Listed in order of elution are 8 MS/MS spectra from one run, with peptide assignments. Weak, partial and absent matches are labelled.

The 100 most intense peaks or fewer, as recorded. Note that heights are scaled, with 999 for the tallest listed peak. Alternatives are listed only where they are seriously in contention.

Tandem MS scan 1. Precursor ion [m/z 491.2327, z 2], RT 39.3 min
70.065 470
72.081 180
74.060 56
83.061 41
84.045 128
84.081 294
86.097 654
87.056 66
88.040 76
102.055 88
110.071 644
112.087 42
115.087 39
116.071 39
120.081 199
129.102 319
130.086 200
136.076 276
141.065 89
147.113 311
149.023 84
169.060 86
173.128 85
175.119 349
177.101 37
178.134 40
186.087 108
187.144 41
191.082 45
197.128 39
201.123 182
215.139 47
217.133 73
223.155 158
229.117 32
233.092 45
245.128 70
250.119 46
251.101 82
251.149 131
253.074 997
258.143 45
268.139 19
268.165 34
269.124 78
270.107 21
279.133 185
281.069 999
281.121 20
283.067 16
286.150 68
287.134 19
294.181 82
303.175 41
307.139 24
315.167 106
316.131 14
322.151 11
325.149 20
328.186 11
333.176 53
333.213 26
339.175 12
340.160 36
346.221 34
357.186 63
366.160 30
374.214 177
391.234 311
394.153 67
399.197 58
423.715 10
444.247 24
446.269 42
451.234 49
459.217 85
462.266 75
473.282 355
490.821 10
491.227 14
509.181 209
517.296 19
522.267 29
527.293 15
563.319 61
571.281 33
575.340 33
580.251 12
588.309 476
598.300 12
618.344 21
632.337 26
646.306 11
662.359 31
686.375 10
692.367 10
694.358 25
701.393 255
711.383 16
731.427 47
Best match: C[+39.9949]HLDVAQR [fair]
Marked peaks: b_2 281.069 | a_2 253.074 | imm(L/I) 86.097 | imm(H) 110.071 | y_5 588.309 | y_4 473.282 | y_1 175.119 | y_6 701.393 | b_4 509.181 | int LD-CO 201.123 | imm(V) 72.081 | y_3 374.214 | int HL-CO 223.155 | int HL 251.149 | imm(Q-NH3) 84.045 | imm(D) 88.040 | y_2-NH3 286.150 | b_3 394.153 | y_3-NH3 357.186 | imm(R-NH3) 112.087 | y_2 303.175 | y_5-NH3 571.281 | int LD 229.117 | a_3 366.160 | int LDV 328.186

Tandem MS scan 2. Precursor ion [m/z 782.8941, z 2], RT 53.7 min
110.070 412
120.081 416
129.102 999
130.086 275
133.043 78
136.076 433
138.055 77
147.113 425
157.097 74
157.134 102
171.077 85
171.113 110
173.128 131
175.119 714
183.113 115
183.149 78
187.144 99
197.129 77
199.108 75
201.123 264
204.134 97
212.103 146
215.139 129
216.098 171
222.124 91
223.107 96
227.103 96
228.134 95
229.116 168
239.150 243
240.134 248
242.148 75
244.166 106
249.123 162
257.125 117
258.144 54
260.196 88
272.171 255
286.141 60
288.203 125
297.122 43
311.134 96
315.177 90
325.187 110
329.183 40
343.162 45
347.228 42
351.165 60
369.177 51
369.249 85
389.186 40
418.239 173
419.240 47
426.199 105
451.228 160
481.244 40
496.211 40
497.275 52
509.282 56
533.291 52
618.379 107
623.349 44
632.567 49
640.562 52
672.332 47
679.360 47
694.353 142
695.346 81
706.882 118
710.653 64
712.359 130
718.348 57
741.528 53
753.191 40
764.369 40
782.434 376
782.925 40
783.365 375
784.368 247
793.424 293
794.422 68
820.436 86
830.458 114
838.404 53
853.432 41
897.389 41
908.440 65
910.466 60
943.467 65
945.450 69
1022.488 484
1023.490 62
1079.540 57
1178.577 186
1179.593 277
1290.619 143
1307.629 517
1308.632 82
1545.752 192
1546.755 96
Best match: QKEGVNDVFETAAR with an M+1 precursor [firm]
Molecular formula: C66H106N20O24
Theoretical neutral mass: 1562.7689 Da
Marked peaks: y_1 175.119 | y_12 1307.629 | y_9 1022.488 | imm(F) 120.081 | y_7 793.424 | b_2-NH3 240.134 | b_2-H2O 239.150 | y_11 1178.577 | y_4 418.239 | y_12-NH3 1290.619 | y_6 694.353 | b_4-NH3 426.199 | y_12 isotope 1308.632 | b_13 2+ 695.346 | y_7 isotope 794.422 | y_8 908.440 | y_9 isotope 1023.490 | int EGV 286.141 | y_13 2+ 718.348 | b_3-NH3 369.177 | y_4 isotope 419.240

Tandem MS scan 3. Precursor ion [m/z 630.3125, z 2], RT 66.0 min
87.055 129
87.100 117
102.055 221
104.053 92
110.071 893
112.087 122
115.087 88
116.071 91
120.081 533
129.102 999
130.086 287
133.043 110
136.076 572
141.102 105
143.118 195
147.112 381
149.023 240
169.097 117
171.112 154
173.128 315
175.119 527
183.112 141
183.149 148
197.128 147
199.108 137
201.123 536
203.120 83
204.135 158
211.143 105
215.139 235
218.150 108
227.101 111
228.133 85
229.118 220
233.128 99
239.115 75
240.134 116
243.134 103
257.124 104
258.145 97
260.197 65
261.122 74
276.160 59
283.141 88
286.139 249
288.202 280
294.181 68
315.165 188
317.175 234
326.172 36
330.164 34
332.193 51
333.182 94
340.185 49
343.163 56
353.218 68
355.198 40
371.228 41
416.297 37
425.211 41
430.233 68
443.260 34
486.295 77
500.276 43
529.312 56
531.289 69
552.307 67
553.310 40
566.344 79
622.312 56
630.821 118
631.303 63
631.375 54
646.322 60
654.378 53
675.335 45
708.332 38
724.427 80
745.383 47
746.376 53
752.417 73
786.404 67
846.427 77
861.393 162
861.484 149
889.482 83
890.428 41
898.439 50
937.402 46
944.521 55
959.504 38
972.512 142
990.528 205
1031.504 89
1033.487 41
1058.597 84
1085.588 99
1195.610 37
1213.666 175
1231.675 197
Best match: LDGLGEN[+0.9840]DLNAK [fair]
Marked peaks: y_1-H2O 129.102 | a_2 201.123 | y_1 147.112 | y_1-NH3 130.086 | b_3 286.139 | imm(E) 102.055 | b_2 229.118 | y_3-NH3 315.165 | y_8 861.393 | imm(N) 87.055 | y_2 218.150 | a_3 258.145 | y_10 1031.504 | y_3 332.193 | y_6 675.335

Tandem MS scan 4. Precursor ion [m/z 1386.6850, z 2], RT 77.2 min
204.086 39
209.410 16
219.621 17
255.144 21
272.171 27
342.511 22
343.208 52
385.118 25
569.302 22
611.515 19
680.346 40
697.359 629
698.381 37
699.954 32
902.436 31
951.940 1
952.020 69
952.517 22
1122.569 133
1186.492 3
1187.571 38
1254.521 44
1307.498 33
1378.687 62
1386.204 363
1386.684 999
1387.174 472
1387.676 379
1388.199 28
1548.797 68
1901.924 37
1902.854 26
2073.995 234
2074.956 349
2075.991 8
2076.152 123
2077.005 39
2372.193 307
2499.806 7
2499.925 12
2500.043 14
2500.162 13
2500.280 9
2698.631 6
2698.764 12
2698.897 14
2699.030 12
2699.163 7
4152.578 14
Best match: AVNDEGPGEPTRPTAPVTAVDQPEAPR with an M+1 precursor [good]; AVN[+0.9840]DEGPGEPTRPTAPVTAVDQPEAPR [speculative]
Either deamidation, or the instrument picked a heavier isotope.
Molecular formula: C117H187N35O43
Theoretical neutral mass: 2770.3522 Da
Marked peaks (top candidate): y_6 697.359 | y_23 2372.193 | y_15 1548.797 | y_3 343.208 | y_2 272.171 | y_5 569.302 | y_2-NH3 255.144 | b_25 2500.162

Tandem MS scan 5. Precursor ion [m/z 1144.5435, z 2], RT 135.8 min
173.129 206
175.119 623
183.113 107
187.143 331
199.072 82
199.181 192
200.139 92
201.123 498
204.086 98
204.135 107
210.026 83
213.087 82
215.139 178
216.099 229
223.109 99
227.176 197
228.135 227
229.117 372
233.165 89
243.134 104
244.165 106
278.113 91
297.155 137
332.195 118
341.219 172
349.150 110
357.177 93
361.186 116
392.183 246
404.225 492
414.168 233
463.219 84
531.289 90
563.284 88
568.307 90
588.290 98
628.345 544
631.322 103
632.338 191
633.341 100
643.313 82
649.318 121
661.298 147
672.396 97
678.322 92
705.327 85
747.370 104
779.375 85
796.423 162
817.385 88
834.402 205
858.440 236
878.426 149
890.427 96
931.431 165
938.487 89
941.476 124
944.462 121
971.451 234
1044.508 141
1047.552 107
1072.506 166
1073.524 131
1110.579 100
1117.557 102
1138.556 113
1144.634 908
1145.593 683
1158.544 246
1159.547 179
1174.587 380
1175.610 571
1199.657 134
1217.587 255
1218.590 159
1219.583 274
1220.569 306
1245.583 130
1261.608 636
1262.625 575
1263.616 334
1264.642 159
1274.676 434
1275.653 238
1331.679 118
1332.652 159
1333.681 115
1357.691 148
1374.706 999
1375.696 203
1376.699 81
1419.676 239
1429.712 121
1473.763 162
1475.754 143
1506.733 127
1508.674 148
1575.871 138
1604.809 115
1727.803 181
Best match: ILNYGGYSSLFTHSDLDAASR with an M+1 precursor [fair]; ILN[+0.9840]YGGYSSLFTHSDLDAASR [speculative]
Either deamidation, or the instrument picked a heavier isotope.
Marked peaks (top candidate): y_1 175.119 | y_4 404.225 | y_11 1219.583 | y_13 1419.676 | y_9 971.451 | y_8 834.402 | b_2 227.176 | a_2 199.181 | y_6 632.338 | b_3 341.219 | y_10 1072.506 | y_12 1332.652 | y_14 1506.733 | y_7 747.370 | y_6 isotope 633.341 | y_8-NH3 817.385

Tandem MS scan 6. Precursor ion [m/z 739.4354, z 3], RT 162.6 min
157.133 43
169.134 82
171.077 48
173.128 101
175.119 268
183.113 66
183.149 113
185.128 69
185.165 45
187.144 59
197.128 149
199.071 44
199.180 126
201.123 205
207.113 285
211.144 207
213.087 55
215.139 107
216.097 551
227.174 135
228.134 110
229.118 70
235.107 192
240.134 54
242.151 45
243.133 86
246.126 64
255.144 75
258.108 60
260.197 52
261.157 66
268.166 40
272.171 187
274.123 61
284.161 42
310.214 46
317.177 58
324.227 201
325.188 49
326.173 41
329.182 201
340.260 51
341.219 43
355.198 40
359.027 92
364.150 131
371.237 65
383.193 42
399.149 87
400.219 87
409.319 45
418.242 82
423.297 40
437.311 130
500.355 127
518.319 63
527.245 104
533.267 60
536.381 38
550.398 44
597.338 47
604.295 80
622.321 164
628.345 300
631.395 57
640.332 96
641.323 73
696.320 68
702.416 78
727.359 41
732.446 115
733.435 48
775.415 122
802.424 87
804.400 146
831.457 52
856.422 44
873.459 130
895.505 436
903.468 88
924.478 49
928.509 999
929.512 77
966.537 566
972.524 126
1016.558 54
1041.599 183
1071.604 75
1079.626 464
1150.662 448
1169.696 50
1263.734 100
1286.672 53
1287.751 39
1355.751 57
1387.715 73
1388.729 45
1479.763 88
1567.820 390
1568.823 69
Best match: VPLLLLPN[+0.9840]GEKLPESDVIIR [good]
Molecular formula: C102H174N24O30
Theoretical neutral mass: 2215.2828 Da
Marked peaks: y_8 928.509 | y_14 1567.820 | y_1 175.119 | int PLL 324.227 | y_9 1041.599 | b_2 197.128 | int PLLL 437.311 | y_4 500.355 | y_14-H2O 2+ 775.415 | int PN[+0.9840]GEK 527.245 | int PN[+0.9840]GEKL 640.332 | int PN[+0.9840]GE 399.149 | a_2 169.134 | y_6 702.416 | y_8 isotope 929.512 | y_14 isotope 1568.823 | y_12 1355.751 | y_7 831.457 | int LLL 340.260 | y_10 1169.696 | precursor-H2O 3+ 733.435 | b_3 310.214 | int PLLLL 550.398 | int LPN[+0.9840]G 383.193 | int LPN[+0.9840] 326.173 | b_4 423.297 | b_5 536.381

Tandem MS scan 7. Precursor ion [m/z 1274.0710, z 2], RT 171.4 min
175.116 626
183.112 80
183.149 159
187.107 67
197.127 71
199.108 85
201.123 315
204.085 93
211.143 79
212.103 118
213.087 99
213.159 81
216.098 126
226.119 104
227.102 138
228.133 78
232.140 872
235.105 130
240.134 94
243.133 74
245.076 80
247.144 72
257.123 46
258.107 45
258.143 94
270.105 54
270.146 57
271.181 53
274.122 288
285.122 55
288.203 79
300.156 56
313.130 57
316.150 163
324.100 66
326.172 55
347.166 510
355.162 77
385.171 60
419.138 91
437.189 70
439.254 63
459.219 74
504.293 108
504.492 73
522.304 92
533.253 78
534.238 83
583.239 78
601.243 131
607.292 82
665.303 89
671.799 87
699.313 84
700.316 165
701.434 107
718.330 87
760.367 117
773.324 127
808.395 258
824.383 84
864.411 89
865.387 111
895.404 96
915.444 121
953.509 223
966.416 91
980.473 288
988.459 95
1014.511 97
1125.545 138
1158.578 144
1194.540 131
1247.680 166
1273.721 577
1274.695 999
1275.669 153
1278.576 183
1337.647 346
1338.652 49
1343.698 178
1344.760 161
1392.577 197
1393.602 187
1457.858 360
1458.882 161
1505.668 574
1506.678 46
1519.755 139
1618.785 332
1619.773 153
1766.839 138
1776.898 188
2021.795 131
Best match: SLDSTDVFILDM[+15.9949]GNQAYQWN[+0.9840]GR [firm]
Molecular formula: C110H163N29O39S
Theoretical neutral mass: 2546.1384 Da
Marked peaks: y_2 232.140 | y_1 175.116 | y_13-CH4SO 1505.668 | y_3 347.166 | b_2 201.123 | b_7-H2O 700.316 | b_3 316.150 | b_6-H2O 601.243 | y_10 1194.540 | b_8 865.387 | y_7 895.404 | int DSTD 419.138 | b_7 718.330 | y_6 824.383 | b_2-H2O 183.112 | y_4 533.253 | b_4-H2O 385.171 | y_13-CH4SO isotope 1506.678

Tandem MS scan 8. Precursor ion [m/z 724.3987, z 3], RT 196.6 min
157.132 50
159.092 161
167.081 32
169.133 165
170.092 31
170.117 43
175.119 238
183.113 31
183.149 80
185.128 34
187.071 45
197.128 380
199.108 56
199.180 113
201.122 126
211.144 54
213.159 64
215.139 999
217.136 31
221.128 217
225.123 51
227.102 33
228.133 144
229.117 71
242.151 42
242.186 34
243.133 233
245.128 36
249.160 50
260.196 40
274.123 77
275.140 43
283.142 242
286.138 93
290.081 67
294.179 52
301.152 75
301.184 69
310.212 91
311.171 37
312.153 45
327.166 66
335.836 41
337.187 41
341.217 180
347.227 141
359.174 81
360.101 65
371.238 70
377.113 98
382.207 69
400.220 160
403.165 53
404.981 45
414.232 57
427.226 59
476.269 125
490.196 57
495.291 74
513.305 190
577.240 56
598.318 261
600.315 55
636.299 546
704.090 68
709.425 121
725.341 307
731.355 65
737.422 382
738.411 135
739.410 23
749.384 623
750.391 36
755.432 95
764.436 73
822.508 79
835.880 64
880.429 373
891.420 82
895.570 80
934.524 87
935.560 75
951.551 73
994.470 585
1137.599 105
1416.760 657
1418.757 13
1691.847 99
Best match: EILN[+0.9840]GKVPVLLNMIC[+57.0215]ESLK [good]
Molecular formula: C96H167N23O29S2
Theoretical neutral mass: 2170.1741 Da
Marked peaks: a_2 215.139 | y_12 1416.760 | y_6 749.384 | y_8 994.470 | y_5 636.299 | b_7-H2O 737.422 | int VP 197.128 | y_7 880.429 | b_2 243.133 | int LLN 341.217 | int VP-CO 169.133 | int N[+0.9840]GKV 400.220 | int LN 228.133 | y_3 347.227 | b_7-NH3 738.411 | int SL 201.122 | y_4 476.269 | int C[+57.0215]ES 377.113 | b_7 755.432 | int LN[+0.9840]G 286.138 | int PVL 310.212 | b_9-NH3 934.524 | int LNM 359.174 | int IC[+57.0215] 274.123 | int N[+0.9840]GK 301.152 | b_9 951.551 | int LN[+0.9840] 229.117 | int C[+57.0215]E 290.081 | int VL 213.159 | int LN[+0.9840]GK 414.232 | int IC[+57.0215]ES 490.196 | int IC[+57.0215]E 403.165 | b_2-H2O 225.123 | y_2 260.196 | y_6 isotope 750.391 | y_2-H2O 242.186 | int SL-H2O 183.113 | b_7-NH3 isotope 739.410

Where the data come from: Taxon: Schistosoma mansoni. Experimental condition: material: male head; time: adult, 45 days after mouse infection; sex: male. Peptides were produced with trypsin as the protease.